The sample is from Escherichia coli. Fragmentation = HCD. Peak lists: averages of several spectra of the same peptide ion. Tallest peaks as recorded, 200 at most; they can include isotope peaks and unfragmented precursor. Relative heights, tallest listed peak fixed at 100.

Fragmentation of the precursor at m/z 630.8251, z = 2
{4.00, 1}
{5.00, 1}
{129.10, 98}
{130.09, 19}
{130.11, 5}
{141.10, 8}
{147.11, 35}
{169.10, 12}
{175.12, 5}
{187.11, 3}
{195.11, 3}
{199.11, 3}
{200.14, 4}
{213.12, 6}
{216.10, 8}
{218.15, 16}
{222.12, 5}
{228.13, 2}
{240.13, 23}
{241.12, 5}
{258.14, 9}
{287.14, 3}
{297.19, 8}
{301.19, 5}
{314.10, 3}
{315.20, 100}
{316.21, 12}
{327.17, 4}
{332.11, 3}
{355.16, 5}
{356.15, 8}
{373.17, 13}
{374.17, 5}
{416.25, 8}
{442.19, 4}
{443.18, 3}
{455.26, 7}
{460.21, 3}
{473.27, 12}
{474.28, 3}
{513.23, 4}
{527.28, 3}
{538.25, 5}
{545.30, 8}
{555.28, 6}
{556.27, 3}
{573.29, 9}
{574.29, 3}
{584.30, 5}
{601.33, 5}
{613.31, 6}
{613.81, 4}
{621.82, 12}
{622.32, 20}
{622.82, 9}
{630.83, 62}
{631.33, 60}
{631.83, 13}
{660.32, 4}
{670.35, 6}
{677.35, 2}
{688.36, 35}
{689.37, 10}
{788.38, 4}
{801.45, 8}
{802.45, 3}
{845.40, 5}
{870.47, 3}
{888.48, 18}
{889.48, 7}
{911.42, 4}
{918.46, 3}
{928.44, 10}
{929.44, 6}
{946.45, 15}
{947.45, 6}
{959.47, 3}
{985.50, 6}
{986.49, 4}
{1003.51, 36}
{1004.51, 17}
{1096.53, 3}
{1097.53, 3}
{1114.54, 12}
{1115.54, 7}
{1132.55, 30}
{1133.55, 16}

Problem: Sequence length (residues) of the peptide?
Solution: Residue count: 12.

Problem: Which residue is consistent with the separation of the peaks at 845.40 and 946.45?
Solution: The spacing of 101.05 matches threonine (T), whose residue mass is 101.05.

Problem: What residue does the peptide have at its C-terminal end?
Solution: That is lysine (K).

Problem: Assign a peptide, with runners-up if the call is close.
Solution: KEDSISQGTPAK - very high

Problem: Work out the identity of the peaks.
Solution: y1-18 at 129.10, y1-17 at 130.09, y1-18 isotope at 130.11, int. PA-28 at 141.10, y1 at 147.11, int. PA at 169.10, int. TP at 199.11, y2-18 at 200.14, int. SQ at 216.10, y2 at 218.15, b2-18 at 240.13, b2-17 at 241.12, b2 at 258.14, int. QGT at 287.14, y3-18 at 297.19, int. EDS-18 at 314.10, y3 at 315.20, y3 isotope at 316.21, int. GTPA at 327.17, int. EDS at 332.11, b3-18 at 355.16, b3 at 373.17, int. SQGT at 374.17, y4 at 416.25, b4-18 at 442.19, b4-17 at 443.18, y5-18 at 455.26, b4 at 460.21, y5 at 473.27, y5 isotope at 474.28, a5 at 545.30, b5-18 at 555.28, b5 at 573.29, b5 isotope at 574.29, y6-17 at 584.30, y6 at 601.33, prec-18(2+) at 621.82, prec(2+) at 630.83, prec(2+) isotope at 631.33, prec(2+) 2nd isotope at 631.83, b6 at 660.32, y7-18 at 670.35, y7 at 688.36, y7 isotope at 689.37, b7 at 788.38, y8 at 801.45, y8 isotope at 802.45, b8 at 845.40, y9-18 at 870.47, y9 at 888.48, y9 isotope at 889.48, a9 at 918.46, b9-18 at 928.44, b9-18 isotope at 929.44, b9 at 946.45, b9 isotope at 947.45, y10-18 at 985.50, y10-17 at 986.49, y10 at 1003.51, y10 isotope at 1004.51, b11-18 at 1096.53, b11-18 isotope at 1097.53, b11 at 1114.54, b11 isotope at 1115.54, y11 at 1132.55, y11 isotope at 1133.55

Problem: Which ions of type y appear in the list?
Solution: y1, y2, y3, y4, y5, y6, y7, y8, y9, y10 and y11.

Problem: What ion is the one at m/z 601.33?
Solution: The signal at m/z 601.33 corresponds to y6, namely the last 6 residues (QGTPAK), charge 1+.